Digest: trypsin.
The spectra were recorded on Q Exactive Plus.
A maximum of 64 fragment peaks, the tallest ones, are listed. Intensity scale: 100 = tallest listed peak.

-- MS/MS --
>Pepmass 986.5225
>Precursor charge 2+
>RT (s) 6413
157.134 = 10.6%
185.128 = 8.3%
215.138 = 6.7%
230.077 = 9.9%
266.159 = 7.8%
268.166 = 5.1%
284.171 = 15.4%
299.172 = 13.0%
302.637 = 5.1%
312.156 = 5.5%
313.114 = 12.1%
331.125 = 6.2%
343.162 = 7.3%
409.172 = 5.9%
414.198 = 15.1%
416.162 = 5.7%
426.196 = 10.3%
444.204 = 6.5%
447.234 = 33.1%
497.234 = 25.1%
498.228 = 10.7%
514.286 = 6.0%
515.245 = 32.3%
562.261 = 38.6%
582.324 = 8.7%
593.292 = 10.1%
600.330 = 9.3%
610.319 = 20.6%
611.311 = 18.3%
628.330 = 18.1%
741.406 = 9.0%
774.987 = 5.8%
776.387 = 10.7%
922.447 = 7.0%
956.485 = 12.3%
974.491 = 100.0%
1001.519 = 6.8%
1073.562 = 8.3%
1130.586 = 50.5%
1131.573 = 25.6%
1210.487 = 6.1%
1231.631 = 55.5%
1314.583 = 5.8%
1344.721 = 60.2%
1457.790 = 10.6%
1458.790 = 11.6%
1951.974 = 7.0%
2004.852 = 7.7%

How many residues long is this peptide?
18 residues in total.

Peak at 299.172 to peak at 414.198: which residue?
For a gap of 115.026, the match is aspartate (D), with residue mass 115.027.

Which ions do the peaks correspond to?
284.17 = y2, 447.23 = y3, 562.26 = y4, 776.39 = y6, 974.49 = y8, 1073.56 = y9, 1130.59 = y10, 1231.63 = y11, 1344.72 = y12, 1457.79 = y13, 185.13 = b2, 299.17 = b3, 414.20 = b4, 515.25 = b5, 628.33 = b6, 266.16 = y2-18, 956.49 = y8-18, 497.23 = b5-18, 610.32 = b6-18, 157.13 = a2, 215.14 = int TI, 230.08 = int ND, 313.11 = int NDT-18, 331.13 = int NDT, 343.16 = int LND, 1458.79 = y13+i

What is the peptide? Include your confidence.
ALNDTIITGVPTTIN(+0.98)YHK - 99%

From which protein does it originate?
Biotin carboxylase, chloroplastic (CAC2, O04983), residues 478 to 495; it is shared, with other genes numbering 4.

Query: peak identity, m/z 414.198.
The ion at m/z 414.198 is b4, corresponding to the first 4 residues (ALND), charge 1+.